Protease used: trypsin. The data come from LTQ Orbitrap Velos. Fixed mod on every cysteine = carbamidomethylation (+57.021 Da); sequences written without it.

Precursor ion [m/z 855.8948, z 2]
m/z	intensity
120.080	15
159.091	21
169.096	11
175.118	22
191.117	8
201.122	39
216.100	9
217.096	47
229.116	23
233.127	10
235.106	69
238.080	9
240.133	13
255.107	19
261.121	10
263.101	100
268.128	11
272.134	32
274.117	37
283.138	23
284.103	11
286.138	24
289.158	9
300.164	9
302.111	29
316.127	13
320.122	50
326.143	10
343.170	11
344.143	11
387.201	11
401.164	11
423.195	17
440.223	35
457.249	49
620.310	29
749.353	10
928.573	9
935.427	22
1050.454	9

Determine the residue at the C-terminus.
Arginine, i.e. R.

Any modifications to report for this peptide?
No modifications to list.

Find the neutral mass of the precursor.
The m/z less the proton mass (1.00728), all multiplied by 2, is 1709.775 Da.

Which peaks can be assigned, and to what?
b2 = 263.101, a2 = 235.106, b3 = 320.122, y4 = 457.249, int LD-CO = 201.122, y4-NH3 = 440.223, y2-NH3 = 272.134, b3-H2O = 302.111, y5 = 620.310, int DGL = 286.138, int LD = 229.116, int PAN = 283.138, y7 = 935.427, y1 = 175.118, imm(W) = 159.091, imm(F) = 120.080, int WE = 316.127, int DLD = 344.143, y3-NH3 = 343.170, int PA = 169.096, int DGLD = 401.164, int YP = 261.121, int YP-CO = 233.127, y6 = 749.353, y8 = 1050.454, y2 = 289.158

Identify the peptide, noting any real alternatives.
FDGLDLDWEYPANR, probability 0.90; or FDGLDIDWEYPANR, probability 0.10
These differ only by I and L, which have the same mass.

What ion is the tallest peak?
The identity of the m/z 263.101 peak is b2: the first 2 residues (FD), charge 1+.

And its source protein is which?
Chitinase (MGAL_10B068924, A0A8B6GM51), residues 203 to 216; the same sequence is also encoded elsewhere (other genes: 6).